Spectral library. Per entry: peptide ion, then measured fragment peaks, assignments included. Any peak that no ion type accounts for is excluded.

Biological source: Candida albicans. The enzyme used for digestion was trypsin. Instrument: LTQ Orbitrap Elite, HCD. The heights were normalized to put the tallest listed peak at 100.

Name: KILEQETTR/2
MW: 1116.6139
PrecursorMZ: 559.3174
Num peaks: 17
101.072 5 Q immonium
101.108 10 a1
102.056 8 E immonium
112.088 6 R-NH3 immonium
158.093 4 y1-NH3
175.120 22 y1
214.192 6 a2
224.177 7 b2-H2O
225.161 5 b2-NH3
234.146 6 b4-NH3 2+
242.187 9 b2
377.217 7 y3
506.258 6 y4
634.320 20 y5
763.364 30 y6
876.448 100 y7
989.532 34 y8
Estimated confidence: 0.99

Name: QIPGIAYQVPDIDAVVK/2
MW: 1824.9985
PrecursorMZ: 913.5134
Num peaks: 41
101.072 19 a1
127.087 8 int. PG-CO
129.103 27 y1-H2O
130.087 16 y1-NH3
136.077 32 Y immonium
143.119 8 int. GI-CO
147.114 30 y1
155.082 69 int. PG
169.135 16 int. VP-CO
171.114 9 int. GI
197.130 36 int. VP
213.087 8 int. PD
214.156 93 a2
224.141 17 b2-H2O
228.135 8 int. QV
242.152 29 b2
246.183 28 y2
268.167 60 int. IPG
270.184 8 int. AVV
292.130 10 int. YQ
311.210 18 a3
326.173 13 int. PDI
339.205 63 b3
363.168 20 int. AYQ
379.200 10 b4-NH3
396.227 9 b4
416.289 14 y4
441.201 21 int. PDID
502.271 18 int. PGIAY
512.238 20 int. PDIDA
531.314 11 y5
611.307 23 int. PDIDAV
630.330 29 int. PGIAYQ
644.406 12 y6
792.941 38 y15 2+
856.482 100 y8
955.551 32 y9
1083.614 15 y10
1246.672 31 y11
1317.718 28 y12
1584.859 24 y15
Estimated confidence: 0.99

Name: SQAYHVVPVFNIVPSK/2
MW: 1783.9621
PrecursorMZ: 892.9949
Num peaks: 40
101.072 5 Q immonium
110.072 28 H immonium
120.082 25 F immonium
129.103 31 y1-H2O
130.087 10 y1-NH3
136.077 19 Y immonium
147.114 30 y1
157.099 5 int. PS-CO
169.134 5 int. VP-CO
185.093 7 int. PS
197.130 8 int. VP
216.099 28 b2
234.146 20 y2
237.135 5 int. HV
262.119 9 int. FN
287.137 28 b3
313.189 10 y3-H2O
331.200 100 y3
336.205 5 int. HVV
400.199 5 int. YHV
430.268 13 y4
458.243 12 int. PVFN
559.266 10 a5
564.798 7 b10 2+
571.329 8 int. PVFNI
587.260 23 b5
621.820 7 b11 2+
622.322 8 b11 2+ 13C
658.333 8 a6
670.398 10 int. PVFNIV
686.330 35 b6
785.399 50 b7
981.515 12 b9
1000.590 17 y9
1099.665 10 y10
1128.587 8 b10
1198.734 6 y11
1242.633 18 b11
1355.716 17 b12
1454.796 18 b13
Estimated confidence: 0.99